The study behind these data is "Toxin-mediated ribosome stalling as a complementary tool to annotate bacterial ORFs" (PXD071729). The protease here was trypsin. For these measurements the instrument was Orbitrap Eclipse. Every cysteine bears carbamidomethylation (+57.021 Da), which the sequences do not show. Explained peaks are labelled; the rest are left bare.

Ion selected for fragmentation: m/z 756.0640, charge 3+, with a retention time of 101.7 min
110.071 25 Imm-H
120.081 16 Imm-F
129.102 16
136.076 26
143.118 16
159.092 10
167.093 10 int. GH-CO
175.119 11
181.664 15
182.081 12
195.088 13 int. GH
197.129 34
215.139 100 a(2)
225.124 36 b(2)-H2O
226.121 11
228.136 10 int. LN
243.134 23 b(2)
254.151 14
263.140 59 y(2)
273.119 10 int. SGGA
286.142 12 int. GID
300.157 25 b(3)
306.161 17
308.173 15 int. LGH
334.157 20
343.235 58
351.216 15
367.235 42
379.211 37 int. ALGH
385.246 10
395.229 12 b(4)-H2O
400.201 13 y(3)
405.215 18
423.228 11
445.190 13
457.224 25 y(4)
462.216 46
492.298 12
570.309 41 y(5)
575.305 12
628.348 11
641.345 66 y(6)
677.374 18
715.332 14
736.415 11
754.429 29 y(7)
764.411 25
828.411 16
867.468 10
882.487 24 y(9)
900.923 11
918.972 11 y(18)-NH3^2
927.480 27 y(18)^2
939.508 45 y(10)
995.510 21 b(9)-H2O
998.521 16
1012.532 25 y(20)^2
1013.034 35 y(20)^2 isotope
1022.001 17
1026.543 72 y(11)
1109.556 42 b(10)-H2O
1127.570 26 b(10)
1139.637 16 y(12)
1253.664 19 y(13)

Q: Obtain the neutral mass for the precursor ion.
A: Multiplying (m/z − 1.00728) by 3 gives a neutral mass of 2265.170 Da.

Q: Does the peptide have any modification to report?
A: No modification to report.

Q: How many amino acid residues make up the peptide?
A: The peptide is 22 residues long.

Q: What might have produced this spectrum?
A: ELGIDEDKLNISGGAIALGHPF
Estimated confidence: 99%
Other contenders: nothing close

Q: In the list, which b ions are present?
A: b2, b3 and b10.

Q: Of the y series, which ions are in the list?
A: y2, y3, y4, y5, y6, y7, y9, y10, y11, y12, y13, y18 and y20.

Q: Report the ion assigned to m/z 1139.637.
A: m/z 1139.637: y(12), the last 12 residues (ISGGAIALGHPF), charge 1+.

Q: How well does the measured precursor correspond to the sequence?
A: The m/z should be 756.0620 in theory, so the error is +2.7 ppm.